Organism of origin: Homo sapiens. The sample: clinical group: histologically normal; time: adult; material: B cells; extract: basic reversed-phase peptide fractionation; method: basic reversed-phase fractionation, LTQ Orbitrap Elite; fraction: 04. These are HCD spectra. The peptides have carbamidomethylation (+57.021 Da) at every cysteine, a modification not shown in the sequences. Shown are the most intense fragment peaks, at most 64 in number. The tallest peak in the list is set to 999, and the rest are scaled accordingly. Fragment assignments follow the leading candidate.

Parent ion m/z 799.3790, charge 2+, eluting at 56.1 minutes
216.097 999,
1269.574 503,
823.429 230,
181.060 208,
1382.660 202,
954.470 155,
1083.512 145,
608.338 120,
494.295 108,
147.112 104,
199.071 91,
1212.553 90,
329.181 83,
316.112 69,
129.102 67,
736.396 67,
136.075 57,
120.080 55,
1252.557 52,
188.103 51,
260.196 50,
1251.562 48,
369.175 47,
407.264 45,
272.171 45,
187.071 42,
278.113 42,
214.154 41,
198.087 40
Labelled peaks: y1 +K 147.112 | y2 +I 260.196 | y3 +F 407.264 | y4 +S 494.295 | y5 +N 608.338 | y6 +Q 736.396 | y7 +S 823.429 | y8 +M 954.470 | y9 +E 1083.512 | y10 +E 1212.553 | y11 +G 1269.574 | y12 +I 1382.660 | b2 +SQ 216.097 | b3 +I 329.181 | y1-H2O 129.102 | y11-H2O 1251.562 | y11-NH3 1252.557 | b2-H2O 198.087 | b2-NH3 199.071 | b4-NH3 369.175 | a2 188.103 | GE internal 187.071 | GEE internal 316.112 | immonium F 120.080
Ranking:
1. SQIGEEMSQNSFIK [99%]
Modified residues: none
Chemical formula: C67H108N18O25S
Precursor error: -1.2 ppm
From protein: Apoptotic chromatin condensation inducer in the nucleus (ACIN1, Q9UKV3)
Protein's organism: Homo sapiens
Order not fixed by the main ion series: S1-Q2